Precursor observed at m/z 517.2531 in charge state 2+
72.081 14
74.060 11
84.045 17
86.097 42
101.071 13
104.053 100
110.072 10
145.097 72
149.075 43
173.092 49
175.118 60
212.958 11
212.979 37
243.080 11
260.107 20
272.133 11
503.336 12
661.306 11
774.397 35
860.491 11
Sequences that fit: {"MQIEELDR": "very likely, 90%"}
PTMs: none; Calculated monoisotopic mass: 1032.4910 Da; Precursor mass error: +0.6 ppm; Share of listed intensity explained: 54%; Bond coverage: 3 of 7
Annotated peaks: imm(M) at 104.053, y(1)+ at 175.118, imm(L/I) at 86.097, y(6)+ at 774.397, b(2)+ at 260.107, imm(E-H2O) at 84.045, imm(Q) at 101.071, y(2)-H2O+ at 272.133, y(5)+ at 661.306, b(2)-NH3+ at 243.080

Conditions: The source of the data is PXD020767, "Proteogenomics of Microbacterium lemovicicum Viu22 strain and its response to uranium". The sample originates from Microbacterium sp. LEw-1055. The peptides result from digestion with trypsin. The mass spectrometer used for acquisition was Q Exactive HF.